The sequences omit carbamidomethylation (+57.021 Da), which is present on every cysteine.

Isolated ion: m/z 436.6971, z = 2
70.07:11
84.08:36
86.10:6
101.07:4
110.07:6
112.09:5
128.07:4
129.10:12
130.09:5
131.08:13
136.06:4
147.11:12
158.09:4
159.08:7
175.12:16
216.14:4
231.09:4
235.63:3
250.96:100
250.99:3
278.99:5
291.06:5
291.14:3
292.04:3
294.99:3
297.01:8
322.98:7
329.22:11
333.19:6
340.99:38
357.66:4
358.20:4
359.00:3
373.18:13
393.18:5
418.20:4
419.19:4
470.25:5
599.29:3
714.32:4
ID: SADEHTGR, high, 99%
PTMs: none
Theoretical neutral mass: 871.3784 Da
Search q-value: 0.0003
Protein's organism: Homo sapiens
Precursor neutral mass: 871.380 Da
Order not fixed by the main ion series: T6-G7
Fragment annotation:
70.07:11 [unassigned]
84.08:36 [unassigned]
86.10:6 [unassigned]
101.07:4 [unassigned]
110.07:6 [Imm-H]
112.09:5 [Imm-R-NH3]
128.07:4 [unassigned]
129.10:12 [unassigned]
130.09:5 [unassigned]
131.08:13 [a2]
136.06:4 [unassigned]
147.11:12 [unassigned]
158.09:4 [y1-NH3]
159.08:7 [b2]
175.12:16 [y1]
216.14:4 [unassigned]
231.09:4 [unassigned]
235.63:3 [y4^2]
250.96:100 [unassigned]
250.99:3 [unassigned]
278.99:5 [unassigned]
291.06:5 [unassigned]
291.14:3 [y5-H2O^2]
292.04:3 [unassigned]
294.99:3 [unassigned]
297.01:8 [unassigned]
322.98:7 [unassigned]
329.22:11 [unassigned]
333.19:6 [y3]
340.99:38 [unassigned]
357.66:4 [y6^2]
358.20:4 [unassigned]
359.00:3 [unassigned]
373.18:13 [unassigned]
393.18:5 [y7^2]
418.20:4 [unassigned]
419.19:4 [unassigned]
470.25:5 [y4]
599.29:3 [y5]
714.32:4 [y6]

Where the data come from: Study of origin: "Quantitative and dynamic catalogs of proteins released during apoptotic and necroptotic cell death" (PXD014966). The sample was obtained from Homo sapiens. Sample conditions: time: 7 h; method: label-free. Proteins were cut into peptides with trypsin. Tandem mass spectra were obtained by HCD.